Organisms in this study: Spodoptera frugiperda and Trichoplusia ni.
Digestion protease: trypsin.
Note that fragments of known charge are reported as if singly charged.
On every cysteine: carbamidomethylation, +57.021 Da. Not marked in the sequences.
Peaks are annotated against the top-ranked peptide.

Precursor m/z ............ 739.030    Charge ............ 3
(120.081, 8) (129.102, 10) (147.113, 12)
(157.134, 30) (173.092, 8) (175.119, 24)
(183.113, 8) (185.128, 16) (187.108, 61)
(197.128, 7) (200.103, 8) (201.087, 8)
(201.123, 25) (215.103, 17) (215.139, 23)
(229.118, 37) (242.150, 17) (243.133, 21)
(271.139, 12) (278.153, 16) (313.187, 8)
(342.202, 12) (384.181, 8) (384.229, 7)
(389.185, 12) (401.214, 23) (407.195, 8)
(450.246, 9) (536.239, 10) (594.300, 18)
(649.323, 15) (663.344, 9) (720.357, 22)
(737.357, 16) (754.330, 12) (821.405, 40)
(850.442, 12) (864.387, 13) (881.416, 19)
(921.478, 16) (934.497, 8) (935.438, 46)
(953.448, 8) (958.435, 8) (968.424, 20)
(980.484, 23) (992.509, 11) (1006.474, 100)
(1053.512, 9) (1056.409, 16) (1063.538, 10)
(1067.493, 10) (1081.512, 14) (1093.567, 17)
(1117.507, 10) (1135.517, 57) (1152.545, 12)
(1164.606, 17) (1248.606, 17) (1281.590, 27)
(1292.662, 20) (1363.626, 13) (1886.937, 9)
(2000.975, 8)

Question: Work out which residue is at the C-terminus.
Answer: Lysine, symbol K.

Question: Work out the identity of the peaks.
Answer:
147.113 y1 +K
278.153 y2 +M
407.195 y3 +E
536.239 y4 +E
649.323 y5 +L
720.357 y6 +A
821.405 y7 +T
934.497 y8 +I
1063.538 y9 +E
1886.937 y16
2000.975 y17 +N
215.103 b2 +DV
968.424 b8
1081.512 b9 +L
1152.545 b10 +A
1281.590 b11 +E
129.102 y1-H2O
389.185 y3-H2O
1135.517 b10-NH3
187.108 a2
1053.512 a9

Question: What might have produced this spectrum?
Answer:
1. DVNPRPECLAEITALEEMK	firm, 99%